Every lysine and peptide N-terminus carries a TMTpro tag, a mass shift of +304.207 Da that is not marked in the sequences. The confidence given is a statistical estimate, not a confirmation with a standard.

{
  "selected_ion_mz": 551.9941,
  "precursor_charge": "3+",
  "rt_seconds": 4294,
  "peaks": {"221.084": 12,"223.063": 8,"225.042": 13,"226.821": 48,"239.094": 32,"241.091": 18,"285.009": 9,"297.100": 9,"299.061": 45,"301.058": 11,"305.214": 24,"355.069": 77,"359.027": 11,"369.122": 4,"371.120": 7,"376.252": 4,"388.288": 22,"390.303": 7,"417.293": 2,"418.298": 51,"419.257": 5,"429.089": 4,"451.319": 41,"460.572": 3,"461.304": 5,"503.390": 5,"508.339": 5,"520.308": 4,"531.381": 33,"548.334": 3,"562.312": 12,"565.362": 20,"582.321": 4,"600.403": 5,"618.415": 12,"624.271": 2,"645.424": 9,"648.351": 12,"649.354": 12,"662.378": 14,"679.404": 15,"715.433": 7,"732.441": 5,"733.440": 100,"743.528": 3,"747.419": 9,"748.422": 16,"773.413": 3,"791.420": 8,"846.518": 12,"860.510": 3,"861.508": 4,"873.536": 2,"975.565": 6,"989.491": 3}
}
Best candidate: LISDLENNK
How sure: high, 99%
Runners-up: n/a
Mods: only the fixed ones; Chemical formula: C60[13C]14H126N14[15N]4O23; Calculated mass: 1652.9594 Da; Intensity explained: 45%; Bond coverage: 8 of 8; Neutral mass: 1652.960 Da
Peak annotations: y1 +K (451.319), y2 +N (565.362), y3 +N (679.404), b1 +L (418.298), b2 +I (531.381), b3 +S (618.415), b4 +D (733.440), b5 +L (846.518), b6 +E (975.565), y2-NH3 (548.334), y3-NH3 (662.378), y4-NH3 (791.420), b3-H2O (600.403), b4-H2O (715.433), a1 (390.303), a2 (503.390), whole tag (305.214)

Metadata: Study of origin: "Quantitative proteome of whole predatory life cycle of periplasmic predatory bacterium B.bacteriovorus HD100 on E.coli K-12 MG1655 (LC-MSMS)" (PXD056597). The sample was prepared from Bdellovibrio bacteriovorus HD100. Sample details: strain: HD100 and K-12 MG1655; material: cell pellet; genotype: wild type; medium: Ca/HEPES buffer. The protease used was trypsin. Instrument: Orbitrap Fusion Lumos.